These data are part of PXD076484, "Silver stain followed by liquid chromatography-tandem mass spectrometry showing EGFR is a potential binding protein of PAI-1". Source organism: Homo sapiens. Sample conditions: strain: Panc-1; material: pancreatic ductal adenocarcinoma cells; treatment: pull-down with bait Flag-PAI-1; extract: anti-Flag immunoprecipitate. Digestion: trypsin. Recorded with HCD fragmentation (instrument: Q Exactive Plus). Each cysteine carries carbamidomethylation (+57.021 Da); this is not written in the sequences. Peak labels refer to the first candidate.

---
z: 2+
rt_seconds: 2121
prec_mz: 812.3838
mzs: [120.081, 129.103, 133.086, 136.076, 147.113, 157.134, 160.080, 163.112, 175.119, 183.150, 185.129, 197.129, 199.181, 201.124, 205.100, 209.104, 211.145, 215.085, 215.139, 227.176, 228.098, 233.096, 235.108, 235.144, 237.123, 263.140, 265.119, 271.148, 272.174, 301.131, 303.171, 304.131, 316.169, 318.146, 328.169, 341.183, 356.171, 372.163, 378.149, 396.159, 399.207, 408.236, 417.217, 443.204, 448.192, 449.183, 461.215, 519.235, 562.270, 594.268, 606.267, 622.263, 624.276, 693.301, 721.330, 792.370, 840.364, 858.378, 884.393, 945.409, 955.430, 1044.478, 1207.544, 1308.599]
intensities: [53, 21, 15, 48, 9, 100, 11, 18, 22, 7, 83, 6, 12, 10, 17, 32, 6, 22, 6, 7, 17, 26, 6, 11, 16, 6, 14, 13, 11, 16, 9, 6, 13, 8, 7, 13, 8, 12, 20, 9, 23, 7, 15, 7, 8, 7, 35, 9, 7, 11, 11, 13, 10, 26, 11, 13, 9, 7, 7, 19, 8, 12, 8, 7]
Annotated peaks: 120.081 is Imm-F; 136.076 is Imm-Y; 157.134 is a_2; 185.129 is b_2; 205.100 is internal-MT-CO; 209.104 is internal-HA; 215.085 is internal-MT-H2O; 233.096 is internal-MT; 235.108 is y_2-H2O; 235.144 is internal-YV-CO; 237.123 is internal-TY-CO; 263.140 is internal-YV; 265.119 is internal-TY; 301.131 is internal-YH; 316.169 is b_3; 356.171 is internal-HAF; 378.149 is internal-MTY-H2O; 396.159 is internal-MTY; 399.207 is b_4-H2O; 417.217 is b_4; 443.204 is y_4-H2O; 461.215 is y_4; 519.235 is internal-FYHA; 562.270 is b_5-H2O; 606.267 is y_5-H2O; 624.276 is y_5; 840.364 is y_7-H2O; 858.378 is y_7; 945.409 is y_8; 1044.478 is y_9; 1207.544 is y_10; 1308.599 is y_11
Match: AIMTYVSSFYHAFS
Assignment confidence: 99%
Modified residues: none
Molecular formula: C77H106N16O21S
Calculated monoisotopic mass: 1622.7439 Da
Precursor mass error: +5.6 ppm
Intensity explained: 66%
Backbone bonds with an ion: 8 of 13
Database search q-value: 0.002
Specificity: one end was not made by the enzyme
Order not shown by the fragments: A1-I2, S8-F9, H11-S14